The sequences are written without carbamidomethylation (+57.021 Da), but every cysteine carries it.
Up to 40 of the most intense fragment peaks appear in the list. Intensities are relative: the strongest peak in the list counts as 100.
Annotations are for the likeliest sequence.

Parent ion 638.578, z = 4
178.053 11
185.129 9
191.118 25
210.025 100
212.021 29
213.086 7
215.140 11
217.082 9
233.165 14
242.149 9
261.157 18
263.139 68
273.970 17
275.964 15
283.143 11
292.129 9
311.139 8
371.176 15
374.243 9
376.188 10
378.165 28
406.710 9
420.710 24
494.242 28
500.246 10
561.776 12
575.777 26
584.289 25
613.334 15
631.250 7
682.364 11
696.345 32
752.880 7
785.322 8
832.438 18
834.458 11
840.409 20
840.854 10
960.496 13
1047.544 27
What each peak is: 261.16 -> y2, 374.24 -> y3, 832.44 -> y7, 960.50 -> y9, 1047.54 -> y10, 371.18 -> b6++, 840.41 -> b7, 420.71 -> b7++, 494.24 -> b8++, 575.78 -> b9++, 696.35 -> b11++, 752.88 -> b12++
Best match: GERNFHVFYQLLSGASEELLNK, fairly confident
Calculated mass: 2550.2867 Da
Intensity explained: 32%
Bond coverage: 10 of 21
Species: Homo sapiens
Precursor neutral mass: 2550.283 Da
Residues whose order the peaks leave open: G1-H6, Q10-L11, G14-A15, S16-L19, N21-K22

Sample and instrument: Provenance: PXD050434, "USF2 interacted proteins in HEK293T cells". Species sampled: Homo sapiens. Sample conditions: strain: HEK293T; material: cells; genotype: overexpression of GFP-USF2; treatment: GFP-Trap pull-down (bait GFP-USF2); extract: GFP-Trap eluate. The digestion used trypsin. Fragmentation was carried out by HCD, with Orbitrap Exploris 240 as the instrument.